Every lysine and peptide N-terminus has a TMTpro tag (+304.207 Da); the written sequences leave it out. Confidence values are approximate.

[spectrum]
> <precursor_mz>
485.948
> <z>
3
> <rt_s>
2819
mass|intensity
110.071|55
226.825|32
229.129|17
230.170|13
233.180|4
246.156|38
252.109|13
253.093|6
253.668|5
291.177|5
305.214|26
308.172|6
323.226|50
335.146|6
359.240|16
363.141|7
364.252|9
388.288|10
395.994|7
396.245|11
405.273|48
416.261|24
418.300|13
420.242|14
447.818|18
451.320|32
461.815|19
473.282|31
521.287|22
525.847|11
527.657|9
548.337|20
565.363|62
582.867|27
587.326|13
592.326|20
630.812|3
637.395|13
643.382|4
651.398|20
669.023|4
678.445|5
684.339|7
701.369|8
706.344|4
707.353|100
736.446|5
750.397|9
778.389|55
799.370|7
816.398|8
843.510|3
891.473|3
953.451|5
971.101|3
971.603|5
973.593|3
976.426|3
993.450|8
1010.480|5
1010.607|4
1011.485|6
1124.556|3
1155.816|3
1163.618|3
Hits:
1. DTADALNK (prob. 99%)
Bond coverage: 7 of 7; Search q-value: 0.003; Neutral mass: 1454.822 Da; Residues whose order the peaks leave open: none
Peak annotations:
- 305.214: tag ion
- 420.242: b1
- 451.320: y1
- 521.287: b2
- 548.337: y2-NH3
- 565.363: y2
- 592.326: b3
- 678.445: y3
- 707.353: b4
- 750.397: a5
- 778.389: b5
- 891.473: b6

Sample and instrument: Peptides were generated by digestion with trypsin. Instrument = Orbitrap Fusion Lumos.